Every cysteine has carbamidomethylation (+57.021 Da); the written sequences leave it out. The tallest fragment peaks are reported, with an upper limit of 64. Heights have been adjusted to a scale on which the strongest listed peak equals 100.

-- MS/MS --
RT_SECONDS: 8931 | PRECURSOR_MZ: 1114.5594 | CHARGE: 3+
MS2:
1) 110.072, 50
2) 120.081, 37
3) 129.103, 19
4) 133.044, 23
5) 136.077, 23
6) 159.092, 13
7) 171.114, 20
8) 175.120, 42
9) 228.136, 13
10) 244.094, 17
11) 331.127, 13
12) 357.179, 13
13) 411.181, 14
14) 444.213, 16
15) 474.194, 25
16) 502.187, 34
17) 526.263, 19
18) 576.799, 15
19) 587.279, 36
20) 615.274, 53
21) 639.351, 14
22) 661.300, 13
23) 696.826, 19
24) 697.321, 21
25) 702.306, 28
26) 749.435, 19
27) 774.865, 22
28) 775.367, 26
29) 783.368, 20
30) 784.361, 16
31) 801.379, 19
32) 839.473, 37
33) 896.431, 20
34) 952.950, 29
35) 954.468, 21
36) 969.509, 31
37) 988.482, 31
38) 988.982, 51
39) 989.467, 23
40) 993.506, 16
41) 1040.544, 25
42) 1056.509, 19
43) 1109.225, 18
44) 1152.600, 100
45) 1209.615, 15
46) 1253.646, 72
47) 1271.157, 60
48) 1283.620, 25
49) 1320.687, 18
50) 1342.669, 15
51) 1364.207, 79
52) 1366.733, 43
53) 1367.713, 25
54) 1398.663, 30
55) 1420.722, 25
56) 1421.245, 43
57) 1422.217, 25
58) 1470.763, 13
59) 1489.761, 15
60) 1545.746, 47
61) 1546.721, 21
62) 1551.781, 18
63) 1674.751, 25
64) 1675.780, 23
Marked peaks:
1152.600  y10
1364.207  y26++
1253.646  y11
1271.157  y24++
615.274  b5
988.982  b19++ iso1
110.072  Imm-H
1366.733  y12
175.120  y1
120.081  Imm-F
839.473  y7
587.279  a5
502.187  b4
988.482  b19++
952.950  b18++
702.306  b6
775.367  b15++ iso1
474.194  a4
1420.722  y27++
136.077  Imm-Y
133.044  Imm-C(cam)
774.865  b15++
171.114  internal AV
783.368  b7-H2O
526.263  y4
696.826  b13++
801.379  b7
1551.781  y14
1320.687  y25++
244.094  internal EN
576.799  y10++
411.181  internal CHL
639.351  y5
357.179  internal IEN
661.300  b12++
228.136  internal AVG
Likeliest peptide: GFCHLSVGQEAIAVGIENAITPTDTVITSYR and a sodium ion in place of a proton (+21.982 Da), position not fixed by the fragments, fairly confident, 90%
Source protein: Pyruvate dehydrogenase E1 component subunit alpha (PDA1, Q5A0Z9) | Species: Candida albicans

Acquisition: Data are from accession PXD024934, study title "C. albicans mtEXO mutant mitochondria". Taxonomy: Candida albicans. Conditions of this sample: material: isolated mitochondria; extract: FASP trypsin digest. Protease: trypsin. The instrument was LTQ Orbitrap Elite, and the fragmentation method was HCD.